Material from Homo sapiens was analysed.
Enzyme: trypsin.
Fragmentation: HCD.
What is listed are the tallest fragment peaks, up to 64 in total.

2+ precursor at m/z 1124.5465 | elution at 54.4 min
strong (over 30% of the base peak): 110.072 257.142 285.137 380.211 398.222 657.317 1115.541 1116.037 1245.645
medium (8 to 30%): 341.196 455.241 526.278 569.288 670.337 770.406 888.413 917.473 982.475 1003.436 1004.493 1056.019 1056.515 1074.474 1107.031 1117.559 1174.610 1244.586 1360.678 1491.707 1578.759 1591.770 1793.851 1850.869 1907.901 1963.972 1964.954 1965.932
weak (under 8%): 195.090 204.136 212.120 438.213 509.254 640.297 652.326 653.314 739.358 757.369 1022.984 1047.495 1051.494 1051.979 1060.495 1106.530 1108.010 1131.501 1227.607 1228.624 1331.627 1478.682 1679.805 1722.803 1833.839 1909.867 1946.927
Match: HFIGNTSMDAGLSFIMANHGK (confidence 99%)
PTMs: none | Elemental formula: C98H150N28O29S2 | Precursor error: +9.8 ppm | Protein match: tRNA (guanine(10)-N(2))-methyltransferase TRMT11 (TRMT11, Q7Z4G4) | Position in protein: 192-212 | Taxon: Homo sapiens | Neutral mass: 2247.078 Da | Residues whose order the peaks leave open: none
Peak annotations: imm. H (110.07); internal-HG (195.09); y2+ (204.14); a2+ (257.14); b2+ (285.14); y3+ (341.20); b3-H2O+ (380.21); b3+ (398.22); y4-NH3+ (438.21); b4+ (455.24); y5-NH3+ (509.25); y5+ (526.28); b5+ (569.29); y6-NH3+ (640.30); b6-H2O+ (652.33); b6-NH3+ (653.31); y6+ (657.32); b6+ (670.34); b7-H2O+ (739.36); b7+ (757.37); y7+ (770.41); b8+ (888.41); y8+ (917.47); y19++ (982.48); b9+ (1003.44); y9+ (1004.49); b19++ (1022.98); y20-NH3++ (1047.50); b20++ (1051.49); y20++ (1056.02); y20++ iso1 (1056.52); b10+ (1074.47); precursor-H2O++ (1115.54); precursor-NH3++ (1116.04); b11+ (1131.50); y11+ (1174.61); y12-NH3+ (1228.62); b12+ (1244.59); y12+ (1245.65); b13+ (1331.63); y13+ (1360.68); b14+ (1478.68); y14+ (1491.71); y15+ (1578.76); b15+ (1591.77); y16+ (1679.81); b16+ (1722.80); b17+ (1793.85); y18-NH3+ (1833.84); y18+ (1850.87); b18+ (1907.90); y19-NH3+ (1946.93); y19+ (1963.97)